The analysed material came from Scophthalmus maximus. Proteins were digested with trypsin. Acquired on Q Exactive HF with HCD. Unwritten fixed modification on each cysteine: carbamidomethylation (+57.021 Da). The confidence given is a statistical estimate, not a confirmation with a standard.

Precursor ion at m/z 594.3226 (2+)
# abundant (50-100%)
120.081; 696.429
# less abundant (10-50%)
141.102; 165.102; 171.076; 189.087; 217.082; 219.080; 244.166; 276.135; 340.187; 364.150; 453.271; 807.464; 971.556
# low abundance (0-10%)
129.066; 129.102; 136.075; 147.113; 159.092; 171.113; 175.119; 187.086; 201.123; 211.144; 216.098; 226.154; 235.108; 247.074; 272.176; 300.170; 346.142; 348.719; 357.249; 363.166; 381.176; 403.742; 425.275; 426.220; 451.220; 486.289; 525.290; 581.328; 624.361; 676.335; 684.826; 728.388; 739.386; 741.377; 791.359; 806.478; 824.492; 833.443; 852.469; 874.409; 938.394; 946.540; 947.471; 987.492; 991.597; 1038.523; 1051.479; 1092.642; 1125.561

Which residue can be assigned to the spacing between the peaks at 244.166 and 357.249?
Gap 113.083: leucine or isoleucine (L/I), residue mass 113.084.

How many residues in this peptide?
It contains 10 residues.

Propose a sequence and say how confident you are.
TN(+0.98)FQPLEIPK (confident)

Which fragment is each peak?
147.113 -> y1; 244.166 -> y2; 357.249 -> y3; 486.289 -> y4; 696.429 -> y6; 348.719 -> y6 2+; 824.492 -> y7; 971.556 -> y8; 217.082 -> b2; 364.150 -> b3; 129.102 -> y1-H2O; 226.154 -> y2-H2O; 806.478 -> y7-H2O; 807.464 -> y7-NH3; 403.742 -> y7-H2O 2+; 346.142 -> b3-H2O; 189.087 -> a2; 211.144 -> int PL; 276.135 -> int FQ; 340.187 -> int PLE; 453.271 -> int PLEI; 120.081 -> imm. F

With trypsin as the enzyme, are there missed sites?
Zero.

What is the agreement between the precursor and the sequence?
Theoretical m/z 594.3190; mass error +6.1 ppm.

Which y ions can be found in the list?
y1, y2, y3, y4, y6, y7 and y8.

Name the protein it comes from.
Alpha-type protein kinase domain-containing protein (F2P81_009537, A0A6A4SZ06), residues 1077 to 1086 (other genes whose proteins hold it: 1).